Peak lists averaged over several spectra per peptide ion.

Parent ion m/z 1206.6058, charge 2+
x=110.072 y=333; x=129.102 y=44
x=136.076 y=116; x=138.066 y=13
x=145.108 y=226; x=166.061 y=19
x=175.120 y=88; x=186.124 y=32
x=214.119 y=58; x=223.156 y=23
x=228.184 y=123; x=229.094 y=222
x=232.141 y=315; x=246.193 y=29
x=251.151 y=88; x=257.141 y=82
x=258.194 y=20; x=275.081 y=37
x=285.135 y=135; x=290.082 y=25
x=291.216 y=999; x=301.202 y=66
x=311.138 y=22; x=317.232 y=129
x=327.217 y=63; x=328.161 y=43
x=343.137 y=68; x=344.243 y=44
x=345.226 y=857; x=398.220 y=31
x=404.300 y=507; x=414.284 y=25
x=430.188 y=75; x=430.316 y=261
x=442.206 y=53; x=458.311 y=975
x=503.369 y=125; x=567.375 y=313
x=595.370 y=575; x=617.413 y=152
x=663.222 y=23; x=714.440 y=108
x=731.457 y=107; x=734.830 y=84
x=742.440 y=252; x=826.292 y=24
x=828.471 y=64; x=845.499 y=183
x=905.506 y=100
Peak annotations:
mz,ion
291.216,y1
458.311,b3
345.226,b2
595.370,b4
404.300,y2
110.072,immonium H
232.141,b1
567.375,a4
430.316,a3
742.440,b5
145.108,cleaved tag
229.094,internal NN
845.499,y6
617.413,y4
285.135,internal HF
317.232,a2
503.369,y3
136.076,immonium Y
714.440,a5
731.457,y5
905.506,b6
251.151,internal IH
734.830,b10²⁺
257.141,internal HF-CO
343.137,internal NNN
828.471,y6-NH3
327.217,b2-H2O
214.119,internal NV
442.206,internal NVNN
328.161,internal NVN
275.081,internal C[Carbamidomethyl]N
186.124,internal NV-CO
398.220,internal IHF
290.082,internal C[Carbamidomethyl]E
223.156,internal IH-CO
311.138,internal FY
ID: [iTRAQ4plex]-SIIHFYC[Carbamidomethyl]EC[Carbamidomethyl]NVNNNVIK[iTRAQ4plex]
Assignment confidence: very high, 99%
Competing matches: none close
PTMs: an iTRAQ 4-plex tag on the N-terminus, carbamidomethylation on C7, carbamidomethylation on C9 and an iTRAQ 4-plex tag on K17; Elemental formula: C100[13C]6H166N28[15N]2O30S2; Theoretical neutral mass: 2411.1970 Da; Cleavages seen: 13 of 16; Order not shown by the fragments: C7-N10

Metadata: Sample origin: Plasmodium falciparum. MS2 fragmentation method: HCD.